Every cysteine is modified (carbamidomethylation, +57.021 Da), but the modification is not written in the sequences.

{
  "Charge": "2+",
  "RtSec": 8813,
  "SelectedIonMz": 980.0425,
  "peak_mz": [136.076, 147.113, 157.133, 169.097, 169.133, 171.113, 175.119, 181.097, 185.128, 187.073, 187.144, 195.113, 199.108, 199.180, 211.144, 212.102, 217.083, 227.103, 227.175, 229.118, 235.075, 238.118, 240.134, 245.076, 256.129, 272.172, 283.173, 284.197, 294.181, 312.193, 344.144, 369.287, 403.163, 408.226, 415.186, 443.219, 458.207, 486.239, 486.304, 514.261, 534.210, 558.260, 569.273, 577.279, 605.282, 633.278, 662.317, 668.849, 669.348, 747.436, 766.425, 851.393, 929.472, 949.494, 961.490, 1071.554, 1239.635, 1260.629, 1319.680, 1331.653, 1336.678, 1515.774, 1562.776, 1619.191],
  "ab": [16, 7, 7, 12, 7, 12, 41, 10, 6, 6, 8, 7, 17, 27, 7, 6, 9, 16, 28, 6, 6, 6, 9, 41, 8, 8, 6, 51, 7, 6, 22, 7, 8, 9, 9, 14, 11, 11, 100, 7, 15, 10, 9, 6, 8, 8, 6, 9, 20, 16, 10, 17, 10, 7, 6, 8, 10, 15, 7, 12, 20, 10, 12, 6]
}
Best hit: LLGLPEPPAAAGAAEDPLTR
Probability: 90%
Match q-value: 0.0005
Source protein: Flagellar associated protein (CHLRE_02g077600v5, A0A2K3E0D7)
Location: 1495-1514
Taxon: Chlamydomonas reinhardtii
Neutral mass: 1958.070 Da
Stretches of unproven order: P5-E6, P8-A9, G12-D16, P17-T19
Marked peaks: 175.12 = y1+ | 199.18 = a2+ | 227.18 = b2+ | 240.13 = internal PAA | 284.20 = b3+ | 294.18 = internal PLT-H2O | 312.19 = internal PLT | 408.23 = internal PPAAA | 486.30 = y4+ | 668.85 = y14++ | 929.47 = y9+ | 1071.55 = y11+ | 1239.64 = y13+ | 1336.68 = y14+ | 1562.78 = y16+

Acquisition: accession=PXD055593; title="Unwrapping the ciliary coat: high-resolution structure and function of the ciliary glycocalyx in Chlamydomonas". Source organism: Chlamydomonas reinhardtii. Sample conditions: strain: M32; genotype: wild type; material: isolated cilia. Digestion: trypsin. Acquired on Q Exactive HF with HCD.